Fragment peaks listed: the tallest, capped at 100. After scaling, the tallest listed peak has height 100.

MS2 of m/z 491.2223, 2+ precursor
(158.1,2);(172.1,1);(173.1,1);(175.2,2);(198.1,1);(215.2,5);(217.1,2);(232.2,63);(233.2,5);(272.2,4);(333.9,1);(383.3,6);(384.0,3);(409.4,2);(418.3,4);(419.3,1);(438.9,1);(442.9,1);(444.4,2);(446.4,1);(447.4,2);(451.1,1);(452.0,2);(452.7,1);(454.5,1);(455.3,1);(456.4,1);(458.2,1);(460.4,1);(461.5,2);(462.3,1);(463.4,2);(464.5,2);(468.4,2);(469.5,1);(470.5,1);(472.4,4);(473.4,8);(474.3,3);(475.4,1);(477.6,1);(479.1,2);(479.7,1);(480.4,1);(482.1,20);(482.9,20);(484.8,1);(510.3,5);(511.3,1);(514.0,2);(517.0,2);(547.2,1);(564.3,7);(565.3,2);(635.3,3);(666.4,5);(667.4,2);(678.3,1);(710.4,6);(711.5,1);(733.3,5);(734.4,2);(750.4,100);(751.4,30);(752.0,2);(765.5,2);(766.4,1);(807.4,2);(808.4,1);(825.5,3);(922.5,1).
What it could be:
1. RDYEADGR: 99%
Theoretical neutral mass: 980.4312 Da
Precursor error: -1.1 ppm
Bonds covered: 5 of 7
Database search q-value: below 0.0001
Measured neutral mass: 980.430 Da
Order not shown by the fragments: Y3-E4, G7-R8
Annotation: 158.1 y1-NH3, 215.2 y2-NH3, 232.2 y2, 272.2 b2, 482.1 precursor-H2O^2+, 564.3 b4, 565.3 b4 iso1, 635.3 b5, 710.4 y6, 711.5 y6 iso1, 733.3 b6-NH3, 734.4 b6-NH3 iso1, 750.4 b6, 751.4 b6 iso1, 825.5 y7

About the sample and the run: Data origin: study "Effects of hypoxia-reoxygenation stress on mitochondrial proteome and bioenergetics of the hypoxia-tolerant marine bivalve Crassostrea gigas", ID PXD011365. The biological source of the sample is Magallana gigas. The sample: material: gill mitochondria; extract: phosphoprotein-enriched mitochondrial proteins. Proteins were digested with trypsin. Method used for fragmentation: CID. Fragment masses are of low resolution, good to about 0.5 m/z.